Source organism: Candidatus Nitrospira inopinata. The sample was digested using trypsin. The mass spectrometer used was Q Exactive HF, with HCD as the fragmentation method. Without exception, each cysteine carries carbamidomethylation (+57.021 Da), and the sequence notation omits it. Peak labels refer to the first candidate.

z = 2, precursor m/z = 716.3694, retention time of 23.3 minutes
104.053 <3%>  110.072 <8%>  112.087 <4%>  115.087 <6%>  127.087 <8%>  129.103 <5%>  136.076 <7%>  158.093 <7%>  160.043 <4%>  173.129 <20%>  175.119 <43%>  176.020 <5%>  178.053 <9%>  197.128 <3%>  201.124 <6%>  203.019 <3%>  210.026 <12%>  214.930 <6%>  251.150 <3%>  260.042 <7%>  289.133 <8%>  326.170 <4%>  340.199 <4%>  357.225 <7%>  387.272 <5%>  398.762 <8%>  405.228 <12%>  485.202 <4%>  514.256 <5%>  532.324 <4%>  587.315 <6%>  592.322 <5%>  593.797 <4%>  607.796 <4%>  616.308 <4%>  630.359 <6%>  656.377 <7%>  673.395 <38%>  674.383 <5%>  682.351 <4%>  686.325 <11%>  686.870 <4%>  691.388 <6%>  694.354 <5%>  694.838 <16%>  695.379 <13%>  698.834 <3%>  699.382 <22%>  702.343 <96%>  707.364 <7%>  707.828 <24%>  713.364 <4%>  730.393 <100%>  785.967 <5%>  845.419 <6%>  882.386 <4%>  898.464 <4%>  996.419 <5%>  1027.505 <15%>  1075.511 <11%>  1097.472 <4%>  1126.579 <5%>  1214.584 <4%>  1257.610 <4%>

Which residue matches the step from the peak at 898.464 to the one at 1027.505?
Taking the difference yields 129.041, in agreement with glutamate (E), residue mass 129.043.

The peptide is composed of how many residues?
Peptide length = 12 residues.

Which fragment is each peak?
[(175.119, "y1"), (405.228, "y3"), (730.393, "y6"), (845.419, "y7"), (1075.511, "y9"), (616.308, "y10++"), (201.124, "b2"), (357.225, "b3"), (587.315, "b5"), (702.343, "b6"), (898.464, "b8"), (1027.505, "b9"), (514.256, "b9++"), (1126.579, "b10"), (1257.610, "b11"), (158.093, "y1-NH3"), (289.133, "y2-NH3"), (713.364, "y6-NH3"), (1214.584, "y10-NH3"), (607.796, "y10-NH3++"), (340.199, "b3-NH3"), (173.129, "a2"), (707.364, "parent-H2O++"), (197.128, "int PV"), (326.170, "int PVE"), (104.053, "Imm-M"), (112.087, "Imm-R-NH3")]

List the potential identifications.
#1 SIRTEDPVEVMR (prob. 99%)

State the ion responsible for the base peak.
The ion y6 gives the peak at m/z 730.393; it corresponds to the last 6 residues (PVEVMR), charge 1+.

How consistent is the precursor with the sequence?
Since the calculated m/z is 716.3667, the error works out to +3.8 ppm.